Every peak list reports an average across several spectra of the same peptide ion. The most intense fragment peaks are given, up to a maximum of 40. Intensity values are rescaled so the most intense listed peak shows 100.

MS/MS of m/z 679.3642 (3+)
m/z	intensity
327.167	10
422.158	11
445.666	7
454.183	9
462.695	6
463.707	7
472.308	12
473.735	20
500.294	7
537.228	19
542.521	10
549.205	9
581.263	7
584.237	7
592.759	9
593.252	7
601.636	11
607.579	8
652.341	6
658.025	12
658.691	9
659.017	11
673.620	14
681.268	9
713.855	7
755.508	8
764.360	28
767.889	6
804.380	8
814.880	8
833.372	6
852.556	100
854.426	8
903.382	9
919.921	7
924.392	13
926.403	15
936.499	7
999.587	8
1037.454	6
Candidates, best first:
  HDVANVQC[+57.0215]LM[+15.9949]PGLILAIR (probable, 90%)
Mods: carbamidomethylation on C8 and oxidation on M10
Theoretical neutral mass: 2035.0707 Da
Matched intensity: 54%
Fragment matches: b8-NH3 2+ at 454.183; b8 2+ at 462.695; y4 at 472.308; y9 2+ at 500.294; b5 at 537.228; internal-QC[+57.0215]LM[+15.9949] at 549.205; b10-NH3 2+ at 584.237; b10 2+ at 592.759; b10 2+ isotope at 593.252; parent-CH4SO 3+ at 658.025; y7 at 755.508; b7 at 764.360; y8 at 852.556; b8 at 924.392; y9 at 999.587; b9 at 1037.454

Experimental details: Species: Zea mays. Fragmentation: CID.